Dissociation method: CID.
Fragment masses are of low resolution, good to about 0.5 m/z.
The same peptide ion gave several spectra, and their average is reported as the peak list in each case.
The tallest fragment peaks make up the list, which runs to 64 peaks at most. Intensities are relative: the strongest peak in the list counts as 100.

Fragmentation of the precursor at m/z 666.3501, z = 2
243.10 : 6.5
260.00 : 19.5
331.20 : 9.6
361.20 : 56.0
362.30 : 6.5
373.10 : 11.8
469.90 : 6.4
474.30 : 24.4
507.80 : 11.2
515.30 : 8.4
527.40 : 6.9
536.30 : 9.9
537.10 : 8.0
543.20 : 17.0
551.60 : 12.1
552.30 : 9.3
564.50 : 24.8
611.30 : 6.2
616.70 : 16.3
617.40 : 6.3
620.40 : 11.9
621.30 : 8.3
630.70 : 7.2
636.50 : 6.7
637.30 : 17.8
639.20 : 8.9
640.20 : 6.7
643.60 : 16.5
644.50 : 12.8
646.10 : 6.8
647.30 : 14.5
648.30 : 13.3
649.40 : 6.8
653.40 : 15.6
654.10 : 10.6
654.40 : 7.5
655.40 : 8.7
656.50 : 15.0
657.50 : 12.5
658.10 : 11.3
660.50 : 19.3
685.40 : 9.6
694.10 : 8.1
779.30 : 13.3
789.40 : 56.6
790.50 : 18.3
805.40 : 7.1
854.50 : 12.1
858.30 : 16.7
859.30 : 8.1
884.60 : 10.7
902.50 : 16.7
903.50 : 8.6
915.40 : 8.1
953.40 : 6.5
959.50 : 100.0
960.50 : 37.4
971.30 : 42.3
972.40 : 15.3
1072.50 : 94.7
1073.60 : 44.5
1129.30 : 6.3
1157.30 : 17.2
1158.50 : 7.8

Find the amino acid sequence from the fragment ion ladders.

Precursor record: m/z 666.3501 | charge 2+ | neutral mass 1330.686 Da.

Series: y; read from: C-terminus; start: water plus a proton (19.018):
y2 361.20: +342.18 = a gap that fits R + W (order open)
y3 474.30: +113.10 = L/I
y4 660.50: +186.20 = W
y5 789.40: +128.90 = E
y6 902.50: +113.10 = L/I
y7 959.50: +57.00 = G
y8 1072.50: +113.00 = L/I
End of the y ladder to MH+: 259.19 = a gap that fits C + R, or K/Q + M (order open)

b ions: N-terminus first, starting mass one proton (1.007):
b2 260.00: +258.99 = a gap that fits C + R, or K/Q + M (order open)
b3 373.10: +113.10 = L/I
b5 543.20: +170.10 = a gap that fits A + V, or G + L/I (order open)
b7 858.30: +315.10 = a gap that fits E + W (order open)
b8 971.30: +113.00 = L/I
From the final b ion to the full peptide (MH+, water subtracted): 342.38 = a gap that fits R + W (order open)

That gives <258.99>LGLEWL<342.18>; these steps do not settle the rest. Leu and Ile weigh the same, so both are written L.

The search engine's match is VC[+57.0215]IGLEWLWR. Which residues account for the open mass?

258.99 Da is VC[+57.0215], whose residues add up to 259.099.
342.18 Da is WR, whose residues add up to 342.180.
Peptide mass: 1330.686 Da (calculated).

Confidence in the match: 99%
Explained peaks:
ion	m/z
y2	361.20
y3	474.30
y4	660.50
y5	789.40
y6	902.50
y7	959.50
y8	1072.50
y9^2	616.70
b2	260.00
b3	373.10
b5	543.20
b7	858.30
b8	971.30
b2-NH3	243.10
b8-H2O	953.40
y2 isotope	362.30
y5 isotope	790.50
b7 isotope	859.30
y6 isotope	903.50
y7 isotope	960.50
b8 isotope	972.40
y8 isotope	1073.60